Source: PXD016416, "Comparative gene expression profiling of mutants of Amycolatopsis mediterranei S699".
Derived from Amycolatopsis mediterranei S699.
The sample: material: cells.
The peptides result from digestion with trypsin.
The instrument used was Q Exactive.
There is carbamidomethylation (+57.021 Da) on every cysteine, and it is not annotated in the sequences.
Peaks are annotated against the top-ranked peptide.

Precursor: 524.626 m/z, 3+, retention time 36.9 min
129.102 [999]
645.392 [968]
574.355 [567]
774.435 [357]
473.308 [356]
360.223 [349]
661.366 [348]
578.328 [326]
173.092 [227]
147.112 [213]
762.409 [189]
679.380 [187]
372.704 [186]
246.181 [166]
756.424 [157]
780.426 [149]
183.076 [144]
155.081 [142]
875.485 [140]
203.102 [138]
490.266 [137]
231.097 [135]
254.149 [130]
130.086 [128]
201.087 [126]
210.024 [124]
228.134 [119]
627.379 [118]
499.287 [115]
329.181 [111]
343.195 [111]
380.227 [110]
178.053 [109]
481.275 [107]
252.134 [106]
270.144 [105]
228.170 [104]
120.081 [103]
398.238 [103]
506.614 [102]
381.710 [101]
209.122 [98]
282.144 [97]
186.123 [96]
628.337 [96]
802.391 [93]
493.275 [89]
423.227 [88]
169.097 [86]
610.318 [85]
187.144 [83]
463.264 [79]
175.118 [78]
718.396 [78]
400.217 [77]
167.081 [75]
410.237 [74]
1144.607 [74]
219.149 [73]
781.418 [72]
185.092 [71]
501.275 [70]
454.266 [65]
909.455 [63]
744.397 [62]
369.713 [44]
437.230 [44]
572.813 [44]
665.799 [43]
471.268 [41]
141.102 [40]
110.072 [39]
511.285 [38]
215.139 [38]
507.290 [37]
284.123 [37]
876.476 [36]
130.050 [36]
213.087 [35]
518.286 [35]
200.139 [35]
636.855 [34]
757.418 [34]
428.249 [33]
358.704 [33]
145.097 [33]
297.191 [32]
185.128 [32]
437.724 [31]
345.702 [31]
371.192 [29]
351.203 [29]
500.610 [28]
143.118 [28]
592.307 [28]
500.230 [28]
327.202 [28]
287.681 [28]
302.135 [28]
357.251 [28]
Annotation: y1 = 147.112, y2 = 246.181, y3 = 360.223, y4 = 473.308, y5 = 574.355, y5^2 = 287.681, y6 = 645.392, y7 = 774.435, y8 = 875.485, y11^2 = 572.813, y12^2 = 636.855, b2 = 201.087, b4 = 428.249, y1-18 = 129.102, y1-17 = 130.086, y2-18 = 228.170, y3-17 = 343.195, y6-18 = 627.379, y7-18 = 756.424, b2-18 = 183.076, b3-18 = 282.144, b4-18 = 410.237, b5-18 = 507.290, b5-18^2 = 254.149, b6-18 = 578.328, b7-18 = 679.380, b8-18 = 780.426, a2 = 173.092, internal PA-28 = 141.102, internal PA = 169.097, internal TT-18 = 185.092, internal TL-28 = 187.144, internal LN-28 = 200.139, internal TT = 203.102, internal TE-18 = 213.087, internal TL = 215.139, internal LN = 228.134, internal TE = 231.097, internal PAT-18 = 252.134, internal PAT = 270.144, internal TEA-18 = 284.123, internal KPA = 297.191, internal TEA = 302.135, internal LNV = 327.202, internal TLN = 329.181, internal PATT = 371.192, internal KPAT = 398.238, internal ATLN = 400.217, internal PATTE = 500.230
Top candidate: EAVKPATTEATLNVK, near certain, 99%
Modified residues: none | Formula: C68H118N18O24 | Theoretical neutral mass: 1570.8566 Da | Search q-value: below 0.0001 | Protein: Ribonucleoside-diphosphate reductase (RAM_14635, A0A9R0U8C9) | Protein positions: 119-133 | Species: Amycolatopsis mediterranei | Precursor neutral mass: 1570.856 Da | Order not fixed by the main ion series: E1-A2, P5-T7